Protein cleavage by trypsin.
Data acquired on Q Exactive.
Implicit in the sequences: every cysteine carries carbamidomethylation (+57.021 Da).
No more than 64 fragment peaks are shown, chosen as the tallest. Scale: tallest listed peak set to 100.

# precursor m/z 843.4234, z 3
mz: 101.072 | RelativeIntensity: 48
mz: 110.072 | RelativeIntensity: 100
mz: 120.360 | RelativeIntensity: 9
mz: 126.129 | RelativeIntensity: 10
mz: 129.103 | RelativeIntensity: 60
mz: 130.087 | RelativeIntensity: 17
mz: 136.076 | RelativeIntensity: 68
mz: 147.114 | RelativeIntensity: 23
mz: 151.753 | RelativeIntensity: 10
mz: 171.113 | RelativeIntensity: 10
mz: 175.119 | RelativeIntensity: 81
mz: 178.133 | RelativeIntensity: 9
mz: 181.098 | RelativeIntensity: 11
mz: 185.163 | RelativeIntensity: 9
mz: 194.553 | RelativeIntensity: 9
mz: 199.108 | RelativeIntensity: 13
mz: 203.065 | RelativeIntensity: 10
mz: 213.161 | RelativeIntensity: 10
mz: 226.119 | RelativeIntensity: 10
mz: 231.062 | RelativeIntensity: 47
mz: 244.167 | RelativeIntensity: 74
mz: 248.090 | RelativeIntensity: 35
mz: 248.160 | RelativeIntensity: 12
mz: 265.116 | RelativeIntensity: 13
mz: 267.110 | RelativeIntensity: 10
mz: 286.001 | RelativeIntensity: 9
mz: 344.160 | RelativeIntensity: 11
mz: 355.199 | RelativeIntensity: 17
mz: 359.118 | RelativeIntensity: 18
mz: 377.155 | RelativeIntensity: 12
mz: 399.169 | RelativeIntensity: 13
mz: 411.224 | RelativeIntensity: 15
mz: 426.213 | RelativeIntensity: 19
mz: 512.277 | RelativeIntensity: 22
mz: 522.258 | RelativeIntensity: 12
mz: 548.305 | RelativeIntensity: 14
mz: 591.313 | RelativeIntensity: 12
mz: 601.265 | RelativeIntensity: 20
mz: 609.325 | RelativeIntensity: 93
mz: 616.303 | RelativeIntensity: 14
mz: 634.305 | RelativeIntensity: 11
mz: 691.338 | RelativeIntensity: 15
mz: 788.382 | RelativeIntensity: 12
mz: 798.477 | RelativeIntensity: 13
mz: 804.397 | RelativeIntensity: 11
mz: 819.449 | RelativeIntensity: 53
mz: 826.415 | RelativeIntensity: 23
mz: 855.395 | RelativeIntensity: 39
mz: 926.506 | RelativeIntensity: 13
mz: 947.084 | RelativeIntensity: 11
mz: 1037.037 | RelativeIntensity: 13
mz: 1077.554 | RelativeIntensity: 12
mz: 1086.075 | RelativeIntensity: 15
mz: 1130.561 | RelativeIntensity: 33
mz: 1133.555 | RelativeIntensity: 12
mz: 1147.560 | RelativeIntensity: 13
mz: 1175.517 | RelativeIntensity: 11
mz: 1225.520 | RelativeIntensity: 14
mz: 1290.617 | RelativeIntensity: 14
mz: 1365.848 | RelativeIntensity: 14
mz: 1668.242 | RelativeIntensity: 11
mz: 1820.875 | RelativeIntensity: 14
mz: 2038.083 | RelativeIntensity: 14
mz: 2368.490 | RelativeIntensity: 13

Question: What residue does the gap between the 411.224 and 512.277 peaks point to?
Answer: gap=101.053; residue=threonine (T); residue mass=101.048

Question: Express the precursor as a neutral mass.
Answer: That works out to 2527.248 Da: (m/z − 1.00728) × 3.

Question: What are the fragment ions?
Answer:
mz,ion
101.072,immonium Q
110.072,immonium H
129.103,y(1)-H2O
130.087,y(1)-NH3
136.076,immonium Y
147.114,y(1)
171.113,internal-PT-CO
181.098,internal-PT-H2O
199.108,internal-PT
203.065,a(2)
226.119,internal-QP
231.062,b(2)
248.160,y(2)
265.116,internal-TY
359.118,b(3)
411.224,y(3)
512.277,y(4)
591.313,y(5)-H2O
609.325,y(5)
634.305,b(12)++
691.338,b(13)++
788.382,b(7)-H2O
804.397,y(15)-H2O++
819.449,y(7)
855.395,b(16)++
1037.037,y(19)++
1130.561,b(11)

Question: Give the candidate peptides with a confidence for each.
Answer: DDQPPPRPAGVHNAEQPLPTYTK, 99%

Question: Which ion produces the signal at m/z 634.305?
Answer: What appears at m/z 634.305 is b(12)++, namely the first 12 residues (DDQPPPRPAGVH), charge 2+.

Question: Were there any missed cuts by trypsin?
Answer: Count: 0.